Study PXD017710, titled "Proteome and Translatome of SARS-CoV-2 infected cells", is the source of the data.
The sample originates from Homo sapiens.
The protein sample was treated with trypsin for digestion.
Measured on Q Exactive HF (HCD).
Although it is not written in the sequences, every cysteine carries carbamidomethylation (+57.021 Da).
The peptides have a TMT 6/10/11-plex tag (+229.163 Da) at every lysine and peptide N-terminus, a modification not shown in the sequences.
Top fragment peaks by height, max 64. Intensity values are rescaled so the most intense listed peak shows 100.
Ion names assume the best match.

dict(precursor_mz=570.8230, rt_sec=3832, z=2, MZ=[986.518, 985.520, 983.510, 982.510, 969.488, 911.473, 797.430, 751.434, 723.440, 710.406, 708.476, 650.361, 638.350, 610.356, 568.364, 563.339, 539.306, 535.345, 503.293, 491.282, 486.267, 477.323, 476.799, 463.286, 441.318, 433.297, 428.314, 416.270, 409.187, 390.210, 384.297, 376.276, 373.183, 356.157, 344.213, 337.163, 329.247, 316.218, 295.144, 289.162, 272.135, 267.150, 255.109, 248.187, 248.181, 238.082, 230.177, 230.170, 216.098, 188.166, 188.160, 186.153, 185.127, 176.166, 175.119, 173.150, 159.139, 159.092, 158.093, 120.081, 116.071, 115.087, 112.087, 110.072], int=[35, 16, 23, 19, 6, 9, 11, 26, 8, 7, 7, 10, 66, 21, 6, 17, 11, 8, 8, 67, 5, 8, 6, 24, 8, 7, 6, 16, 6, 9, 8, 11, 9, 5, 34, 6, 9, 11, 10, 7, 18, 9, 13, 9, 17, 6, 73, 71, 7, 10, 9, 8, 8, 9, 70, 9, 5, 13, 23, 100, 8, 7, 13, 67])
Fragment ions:
mz,ion
175.119,y1 +R
289.162,y2 +N
390.210,y3 +T
503.293,y4 +L
650.361,y5 +F
797.430,y6 +F
344.213,b1 +N
491.282,b2 +F
638.350,b3 +F
751.434,b4 +L
158.093,y1-17
272.135,y2-17
373.183,y3-17
486.267,y4-17
316.218,a1
463.286,a2
610.356,a3
723.440,a4
216.098,int(TN)
267.150,int(FF-28)
295.144,int(FF)
112.087,imm(R-17)
120.081,imm(F)
230.170,intact tag
What it could be: {"NFFLTNR": "99%"}
Modifications: only the fixed ones; Formula: C50[13C]4H82N13[15N]O13; Bond coverage: 6 of 6; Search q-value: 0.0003; Source protein: Calpain-2 catalytic subunit (CAPN2, P17655); Taxon: Homo sapiens